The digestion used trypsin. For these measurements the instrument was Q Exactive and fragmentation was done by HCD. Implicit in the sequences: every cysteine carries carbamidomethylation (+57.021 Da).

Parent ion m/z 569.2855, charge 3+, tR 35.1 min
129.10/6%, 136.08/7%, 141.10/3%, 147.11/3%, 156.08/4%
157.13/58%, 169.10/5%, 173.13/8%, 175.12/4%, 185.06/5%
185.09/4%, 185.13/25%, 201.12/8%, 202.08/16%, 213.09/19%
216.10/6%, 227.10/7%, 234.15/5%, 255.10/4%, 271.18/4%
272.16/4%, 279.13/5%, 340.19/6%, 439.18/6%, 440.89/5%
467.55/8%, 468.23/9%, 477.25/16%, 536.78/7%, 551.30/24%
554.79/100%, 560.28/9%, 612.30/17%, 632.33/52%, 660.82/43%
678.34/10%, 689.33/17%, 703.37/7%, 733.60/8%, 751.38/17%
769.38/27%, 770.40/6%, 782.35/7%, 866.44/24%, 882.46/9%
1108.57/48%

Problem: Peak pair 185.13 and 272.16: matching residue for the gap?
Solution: It works out to 87.03, which fits serine (S) (residue mass 87.03).

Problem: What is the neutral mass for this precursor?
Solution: The expression (m/z − 1.00728) × 3 evaluates to 1704.835 Da.

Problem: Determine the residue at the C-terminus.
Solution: It is lysine (K).

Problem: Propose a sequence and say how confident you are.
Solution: ALSNPDPEIHPETASK, 0.99

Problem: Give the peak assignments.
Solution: 129.10 [y1-H2O], 147.11 [y1], 157.13 [a2], 173.13 [int. LS-CO], 185.09 [int. PD-CO], 185.13 [b2], 201.12 [int. LS], 202.08 [int. SN], 213.09 [int. PD], 227.10 [int. PE], 234.15 [y2], 272.16 [b3], 439.18 [int. PDPE], 477.25 [int. PEIH], 554.79 [y10++], 612.30 [y11++], 632.33 [y6], 660.82 [y12++], 751.38 [y7-H2O], 769.38 [y7], 882.46 [y8], 1108.57 [y10]

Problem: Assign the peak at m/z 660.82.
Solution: That's y12++ at m/z 660.82, in other words the last 12 residues (PDPEIHPETASK), charge 2+.

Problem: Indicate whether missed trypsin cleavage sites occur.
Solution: None present.

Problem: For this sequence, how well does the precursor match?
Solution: A theoretical m/z of 569.2846 puts the error at +1.6 ppm.

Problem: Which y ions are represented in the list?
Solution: y1, y2, y6, y7, y8, y10, y11 and y12.